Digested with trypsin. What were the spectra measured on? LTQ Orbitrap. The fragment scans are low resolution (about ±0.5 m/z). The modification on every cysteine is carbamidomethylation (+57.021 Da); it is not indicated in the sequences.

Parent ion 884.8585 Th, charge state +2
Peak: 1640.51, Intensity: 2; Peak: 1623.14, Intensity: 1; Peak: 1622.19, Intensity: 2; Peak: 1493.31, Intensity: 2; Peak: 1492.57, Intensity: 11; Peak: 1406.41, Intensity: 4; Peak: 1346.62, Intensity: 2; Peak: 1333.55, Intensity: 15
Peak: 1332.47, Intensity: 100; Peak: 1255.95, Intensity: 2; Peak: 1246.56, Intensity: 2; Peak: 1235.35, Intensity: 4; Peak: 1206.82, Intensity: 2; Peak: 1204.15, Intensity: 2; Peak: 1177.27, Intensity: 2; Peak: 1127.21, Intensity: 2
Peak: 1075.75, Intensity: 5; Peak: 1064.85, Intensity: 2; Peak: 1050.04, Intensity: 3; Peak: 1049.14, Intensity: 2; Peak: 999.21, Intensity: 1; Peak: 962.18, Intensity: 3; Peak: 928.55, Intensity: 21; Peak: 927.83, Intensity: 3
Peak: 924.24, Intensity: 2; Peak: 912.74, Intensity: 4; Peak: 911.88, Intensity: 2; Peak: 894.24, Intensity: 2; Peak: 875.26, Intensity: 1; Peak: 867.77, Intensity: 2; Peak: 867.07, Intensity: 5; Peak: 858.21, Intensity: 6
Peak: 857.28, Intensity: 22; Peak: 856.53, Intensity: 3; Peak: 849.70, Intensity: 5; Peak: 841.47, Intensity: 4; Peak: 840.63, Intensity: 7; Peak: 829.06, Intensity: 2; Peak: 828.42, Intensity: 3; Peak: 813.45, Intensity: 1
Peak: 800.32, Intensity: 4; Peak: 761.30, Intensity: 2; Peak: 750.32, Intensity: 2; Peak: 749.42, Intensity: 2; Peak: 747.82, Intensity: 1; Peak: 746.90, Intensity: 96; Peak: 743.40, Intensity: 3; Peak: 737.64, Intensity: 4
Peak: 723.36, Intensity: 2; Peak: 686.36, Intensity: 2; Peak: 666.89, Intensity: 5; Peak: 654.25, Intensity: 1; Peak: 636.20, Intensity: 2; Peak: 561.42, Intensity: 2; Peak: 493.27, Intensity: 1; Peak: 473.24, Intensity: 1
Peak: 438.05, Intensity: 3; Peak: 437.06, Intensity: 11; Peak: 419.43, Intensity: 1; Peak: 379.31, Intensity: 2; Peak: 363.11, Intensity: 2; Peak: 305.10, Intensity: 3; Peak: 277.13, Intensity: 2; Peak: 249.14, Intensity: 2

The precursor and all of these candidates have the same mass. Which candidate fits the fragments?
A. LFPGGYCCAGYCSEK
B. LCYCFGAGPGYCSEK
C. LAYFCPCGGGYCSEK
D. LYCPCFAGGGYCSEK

D

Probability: 0.99
Annotated peaks:
249.14	a2
437.06	b3
438.05	b3 iso1
666.89	y12(2+)
743.40	y6
746.90	y13(2+)
800.32	y7
828.42	y14(2+)
857.28	y8
858.21	y8 iso1
928.55	y9
1235.35	y11
1246.56	b11
1332.47	y12
1333.55	y12 iso1
1406.41	b12
1492.57	y13